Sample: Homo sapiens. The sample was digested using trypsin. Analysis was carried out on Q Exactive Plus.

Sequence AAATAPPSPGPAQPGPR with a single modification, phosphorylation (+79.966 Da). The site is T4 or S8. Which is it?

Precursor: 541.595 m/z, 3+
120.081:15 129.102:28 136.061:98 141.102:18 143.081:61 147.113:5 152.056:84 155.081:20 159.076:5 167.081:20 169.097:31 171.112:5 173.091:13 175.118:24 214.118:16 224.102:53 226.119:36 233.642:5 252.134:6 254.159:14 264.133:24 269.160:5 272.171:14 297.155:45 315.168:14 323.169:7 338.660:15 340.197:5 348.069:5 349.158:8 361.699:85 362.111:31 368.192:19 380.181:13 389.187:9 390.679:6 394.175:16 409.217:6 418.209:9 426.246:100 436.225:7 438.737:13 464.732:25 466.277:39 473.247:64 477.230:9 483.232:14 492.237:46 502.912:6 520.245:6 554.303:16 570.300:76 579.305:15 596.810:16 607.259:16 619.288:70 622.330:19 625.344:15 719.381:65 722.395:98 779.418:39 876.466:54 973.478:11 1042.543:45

S8 is the site: AAATAPPS[Phospho]PGPAQPGPR. The ion evidence from b(4) at 315.168 and y(12)++ at 619.288 matches a modified S8 and not a modification on T4.

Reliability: 99%
Annotation: internal-AP-CO at 141.102 | b(2) at 143.081 | internal-PG at 155.081 | internal-AP at 169.097 | internal-AT at 173.091 | y(1) at 175.118 | b(3) at 214.118 | internal-QP at 226.119 | internal-PGP at 252.134 | y(2)-H2O at 254.159 | y(2) at 272.171 | b(4)-H2O at 297.155 | b(4) at 315.168 | internal-PGPA at 323.169 | y(7)++ at 361.699 | internal-PPS[Phospho] at 362.111 | b(5)-H2O at 368.192 | y(4)-NH3 at 409.217 | y(4) at 426.246 | y(9)++ at 438.737 | y(10)-H3PO4++ at 473.247 | y(5) at 554.303 | y(12)-H3PO4++ at 570.300 | y(12)++ at 619.288 | y(6) at 625.344 | y(7) at 722.395 | y(8) at 779.418 | y(9) at 876.466 | y(11)-H3PO4 at 1042.543